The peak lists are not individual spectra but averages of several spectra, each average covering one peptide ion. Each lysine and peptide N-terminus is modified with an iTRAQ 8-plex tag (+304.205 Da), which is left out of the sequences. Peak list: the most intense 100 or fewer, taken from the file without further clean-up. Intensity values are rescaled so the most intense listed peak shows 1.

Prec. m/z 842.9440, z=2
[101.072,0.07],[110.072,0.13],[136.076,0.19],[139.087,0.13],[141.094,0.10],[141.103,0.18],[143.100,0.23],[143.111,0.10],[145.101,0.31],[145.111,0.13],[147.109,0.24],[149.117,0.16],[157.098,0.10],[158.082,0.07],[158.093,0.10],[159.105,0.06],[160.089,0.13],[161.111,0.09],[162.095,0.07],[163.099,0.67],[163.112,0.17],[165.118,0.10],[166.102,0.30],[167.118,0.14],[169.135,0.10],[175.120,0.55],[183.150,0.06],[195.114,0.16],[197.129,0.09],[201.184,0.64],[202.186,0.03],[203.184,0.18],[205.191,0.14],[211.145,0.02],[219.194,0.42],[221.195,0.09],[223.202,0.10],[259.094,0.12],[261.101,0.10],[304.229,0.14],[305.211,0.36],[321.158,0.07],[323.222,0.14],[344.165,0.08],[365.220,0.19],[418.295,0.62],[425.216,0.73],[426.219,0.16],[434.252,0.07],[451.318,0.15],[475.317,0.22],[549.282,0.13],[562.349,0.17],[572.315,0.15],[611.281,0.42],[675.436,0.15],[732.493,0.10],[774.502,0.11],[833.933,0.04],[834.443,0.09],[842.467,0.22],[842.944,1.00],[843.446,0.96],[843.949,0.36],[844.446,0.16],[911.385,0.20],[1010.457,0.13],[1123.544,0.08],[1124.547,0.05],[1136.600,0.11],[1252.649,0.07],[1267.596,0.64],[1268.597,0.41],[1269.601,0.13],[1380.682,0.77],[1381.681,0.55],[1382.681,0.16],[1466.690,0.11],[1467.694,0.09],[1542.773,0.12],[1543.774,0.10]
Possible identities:
1. IGSLVANDADSYR (0.99)
Mods: only the fixed ones | Monoisotopic mass: 1683.8735 Da | Intensity explained: 46% | Bonds covered: 8 of 12 | Stretches of unproven order: A6-D8, A9-D10, S11-Y12
Fragment ions: 136.076 (immonium Y), 158.093 (y1-17), 175.120 (y1), 305.211 (whole tag), 321.158 (y2-17), 418.295 (b1), 425.216 (y3), 426.219 (y3 isotope), 475.317 (b2), 562.349 (b3), 611.281 (y5), 675.436 (b4), 774.502 (b5), 833.933 (prec-18^2+), 834.443 (prec-17^2+), 842.944 (prec^2+), 843.446 (prec^2+ isotope), 843.949 (prec^2+ 2nd isotope), 844.446 (prec^2+ 3rd isotope), 911.385 (y8), 1010.457 (y9), 1123.544 (y10), 1124.547 (y10 isotope), 1267.596 (y12), 1268.597 (y12 isotope), 1269.601 (y12 2nd isotope)

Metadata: This one is from Escherichia coli. Precursor fragmentation: HCD.